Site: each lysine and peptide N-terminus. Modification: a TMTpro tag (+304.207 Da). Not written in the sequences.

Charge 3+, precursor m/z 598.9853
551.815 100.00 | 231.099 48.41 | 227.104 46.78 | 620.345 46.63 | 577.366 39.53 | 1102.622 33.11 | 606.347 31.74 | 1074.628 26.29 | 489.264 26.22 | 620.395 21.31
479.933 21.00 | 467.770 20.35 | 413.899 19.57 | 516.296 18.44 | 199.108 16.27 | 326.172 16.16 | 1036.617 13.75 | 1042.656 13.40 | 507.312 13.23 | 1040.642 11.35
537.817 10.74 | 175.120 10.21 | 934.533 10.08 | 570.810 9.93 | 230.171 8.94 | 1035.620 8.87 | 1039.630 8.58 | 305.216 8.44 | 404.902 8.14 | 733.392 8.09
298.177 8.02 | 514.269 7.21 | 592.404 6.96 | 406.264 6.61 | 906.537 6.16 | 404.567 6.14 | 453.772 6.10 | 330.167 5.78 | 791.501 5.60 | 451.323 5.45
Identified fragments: 231.10 -> y2; 330.17 -> y3; 934.53 -> b6; 467.77 -> b6^2; 516.30 -> b7^2; 1102.62 -> b8; 551.82 -> b8^2; 620.35 -> b9^2; 733.39 -> b11^2; 906.54 -> a6; 1074.63 -> a8; 298.18 -> internal SLP; 326.17 -> internal PEV; 305.22 -> whole tag
Candidate: RGESSLPAHPEVPD (90%)
PTMs: only the fixed ones | Chemical formula: C71[13C]7H124N20[15N]2O26 | Calculated mass: 1793.9233 Da | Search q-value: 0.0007 | Protein: LIM domain kinase 1 (Limk1, P53668) | Residues: 634-647 | Order taken from the database: R1-L6, P10-E11, P13-D14

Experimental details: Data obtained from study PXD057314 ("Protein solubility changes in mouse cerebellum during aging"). Material from Mus musculus was analysed. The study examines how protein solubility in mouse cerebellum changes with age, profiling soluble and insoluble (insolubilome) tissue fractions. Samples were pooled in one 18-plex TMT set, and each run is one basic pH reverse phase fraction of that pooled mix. Experimental condition: run type: fraction series; material: cerebellum; fraction: 30. Cleaved with trypsin. Measured on Orbitrap Exploris 480 (HCD).